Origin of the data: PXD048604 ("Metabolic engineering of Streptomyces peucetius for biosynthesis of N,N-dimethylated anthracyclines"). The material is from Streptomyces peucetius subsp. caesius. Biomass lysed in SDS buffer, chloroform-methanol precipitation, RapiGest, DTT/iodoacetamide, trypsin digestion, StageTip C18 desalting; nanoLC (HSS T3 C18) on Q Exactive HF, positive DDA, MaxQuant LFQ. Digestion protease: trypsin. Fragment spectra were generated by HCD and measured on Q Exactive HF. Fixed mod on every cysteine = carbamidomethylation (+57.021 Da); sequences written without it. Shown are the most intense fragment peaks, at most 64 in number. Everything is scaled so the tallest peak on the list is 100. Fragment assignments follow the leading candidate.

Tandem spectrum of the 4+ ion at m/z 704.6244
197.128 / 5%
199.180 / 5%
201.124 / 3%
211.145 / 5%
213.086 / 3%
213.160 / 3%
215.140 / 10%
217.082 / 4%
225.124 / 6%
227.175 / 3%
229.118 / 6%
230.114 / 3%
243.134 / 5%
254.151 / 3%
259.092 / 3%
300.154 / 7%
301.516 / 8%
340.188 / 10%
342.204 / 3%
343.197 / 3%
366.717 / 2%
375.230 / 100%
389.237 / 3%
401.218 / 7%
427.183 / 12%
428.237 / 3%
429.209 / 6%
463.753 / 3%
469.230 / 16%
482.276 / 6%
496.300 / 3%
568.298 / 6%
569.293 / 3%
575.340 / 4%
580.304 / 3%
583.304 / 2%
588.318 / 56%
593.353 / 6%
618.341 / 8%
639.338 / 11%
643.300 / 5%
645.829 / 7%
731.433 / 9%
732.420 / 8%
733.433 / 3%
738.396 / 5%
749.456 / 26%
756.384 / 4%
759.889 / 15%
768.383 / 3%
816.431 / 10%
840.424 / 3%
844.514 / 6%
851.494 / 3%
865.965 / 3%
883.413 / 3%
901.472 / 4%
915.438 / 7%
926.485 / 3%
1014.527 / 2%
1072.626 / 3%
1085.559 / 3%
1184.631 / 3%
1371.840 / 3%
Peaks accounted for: [(496.30, "y4"), (749.46, "y6 +PR"), (375.23, "y6++"), (482.28, "y8++ +VD"), (588.32, "y10++ +PD"), (645.83, "y11++ +D"), (469.23, "y12+++ +D"), (759.89, "y13++ +L"), (816.43, "y14++ +L"), (865.97, "y15++ +V"), (901.47, "y16++ +A"), (243.13, "b2 +EL"), (300.15, "b3 +G"), (915.44, "b8"), (1014.53, "b9 +V"), (1085.56, "b10 +A"), (1184.63, "b11 +V"), (732.42, "y6-NH3"), (366.72, "y6-NH3++"), (225.12, "b2-H2O"), (429.21, "b4-H2O"), (639.34, "b6-H2O"), (768.38, "b7-H2O"), (215.14, "a2"), (199.18, "int LL-CO"), (201.12, "int EV-CO"), (211.15, "int PL"), (213.09, "int DP"), (213.16, "int VL"), (227.18, "int LL"), (229.12, "int EV"), (259.09, "int EE"), (340.19, "int PLE"), (342.20, "int LLD"), (427.18, "int DPDV"), (568.30, "int PLEEV"), (575.34, "int PRAHL")]
Candidate peptides:
1. ELGFPLEEVAVLLDDPDVDPRAHLR (99%)
Modifications: none | Molecular formula: C126H199N33O40 | Calculated mass: 2814.4552 Da | Precursor error: +4.7 ppm | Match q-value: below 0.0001 | Precursor neutral mass: 2814.468 Da | Stretches of unproven order: E1-L2, F4-E8, P16-D17, V18-D19, P20-R21, A22-R25
Probable second peptide in the scan: VQSAEQIVALDLLLTQIEK, 3+, precursor 704.41. Ions: y3 389.24, b6 643.30, y6 731.43, b7 756.38, y7 844.51, y9 1072.63